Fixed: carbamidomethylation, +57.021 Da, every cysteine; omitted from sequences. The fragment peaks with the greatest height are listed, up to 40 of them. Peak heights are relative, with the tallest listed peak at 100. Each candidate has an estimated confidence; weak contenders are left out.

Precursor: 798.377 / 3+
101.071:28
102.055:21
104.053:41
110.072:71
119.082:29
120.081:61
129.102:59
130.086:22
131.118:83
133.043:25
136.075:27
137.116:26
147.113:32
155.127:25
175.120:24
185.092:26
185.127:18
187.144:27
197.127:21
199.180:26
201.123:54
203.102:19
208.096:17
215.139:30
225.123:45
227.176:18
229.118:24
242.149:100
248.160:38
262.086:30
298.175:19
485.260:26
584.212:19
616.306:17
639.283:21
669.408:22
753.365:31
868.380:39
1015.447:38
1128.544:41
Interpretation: LQTTLTCNSM(ox)VLFDHMGCLK(+8) (prob. 0.90)
Modified residues: oxidation on M10 and a heavy SILAC label on K20
Chemical formula: C94[13C]6H165N25[15N]2O32S4
Calculated monoisotopic mass: 2392.1139 Da
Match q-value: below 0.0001
Species: Homo sapiens
Order not shown by the fragments: L1-Q2, T3-V11, G17-L19
Fragment assignments: b2 = 242.149 | immonium H = 110.072 | immonium F = 120.081 | b2-NH3 = 225.123 | y9 = 1128.544 | immonium M = 104.053 | y7 = 868.380 | y8 = 1015.447 | y6 = 753.365 | TL internal = 215.139 | TC internal = 262.086 | immonium Q = 101.071 | TL-CO internal = 187.144 | TT-H2O internal = 185.092 | y4 = 485.260 | y1-H2O = 137.116 | y1 = 155.127 | immonium C(cam) = 133.043 | TL-H2O internal = 197.127 | TT internal = 203.102 | y5 = 616.306

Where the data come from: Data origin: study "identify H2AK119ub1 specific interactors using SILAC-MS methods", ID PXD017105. The sample material stems from Homo sapiens. Sample details: strain: HEK293T; material: nuclear extract pull-down; extract: mononucleosome pull-down, in-gel digest; bait: H2AK119ub1 mononucleosome and unmodified H2A mononucleosome mixed. Proteolytic enzyme: trypsin. Note that the data were acquired on Q Exactive with HCD fragmentation.